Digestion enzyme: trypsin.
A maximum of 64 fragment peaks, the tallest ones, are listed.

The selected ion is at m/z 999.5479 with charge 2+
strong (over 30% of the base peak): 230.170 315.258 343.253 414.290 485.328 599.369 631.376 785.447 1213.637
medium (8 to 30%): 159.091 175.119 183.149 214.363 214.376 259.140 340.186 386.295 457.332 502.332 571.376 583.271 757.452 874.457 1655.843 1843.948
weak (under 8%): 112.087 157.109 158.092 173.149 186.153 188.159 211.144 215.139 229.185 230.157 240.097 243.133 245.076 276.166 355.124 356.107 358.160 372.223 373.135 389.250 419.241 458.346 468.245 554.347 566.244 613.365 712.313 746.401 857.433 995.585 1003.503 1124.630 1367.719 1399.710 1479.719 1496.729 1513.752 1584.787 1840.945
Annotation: 175.119 (y1), 276.166 (y2), 389.250 (y3), 502.332 (y4), 631.376 (y5), 746.401 (y6), 874.457 (y7), 1003.503 (y8), 1213.637 (y10), 1399.710 (y11), 1513.752 (y12), 1584.787 (y13), 1655.843 (y14), 343.253 (b1), 414.290 (b2), 485.328 (b3), 599.369 (b4), 785.447 (b5), 995.585 (b7), 1124.630 (b8), 1367.719 (b10), 157.109 (y1-H2O), 158.092 (y1-NH3), 259.140 (y2-NH3), 372.223 (y3-NH3), 613.365 (y5-H2O), 857.433 (y7-NH3), 1479.719 (b11-NH3), 315.258 (a1), 386.295 (a2), 457.332 (a3), 571.376 (a4), 757.452 (a5), 183.149 (internal PL-CO), 211.144 (internal PL), 215.139 (internal LT), 243.133 (internal LE), 245.076 (internal DE), 340.186 (internal PLE), 355.124 (internal EQD-H2O), 358.160 (internal DEL), 373.135 (internal EQD), 468.245 (internal PLEQ), 583.271 (internal PLEQD), 712.313 (internal PLEQDE), 112.087 (imm R-NH3), 159.091 (imm W), 230.170 (tag ion)
Proposed peptide: [+229.1629]-LAANWPLEQDELLTR
Assignment confidence: confident
Close rivals: none found
Mass error: +1.4 ppm
Intensity explained: 90%
Bonds covered: 13 of 14
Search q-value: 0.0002
Neutral mass: 1997.081 Da
Order not fixed by the main ion series: P6-L7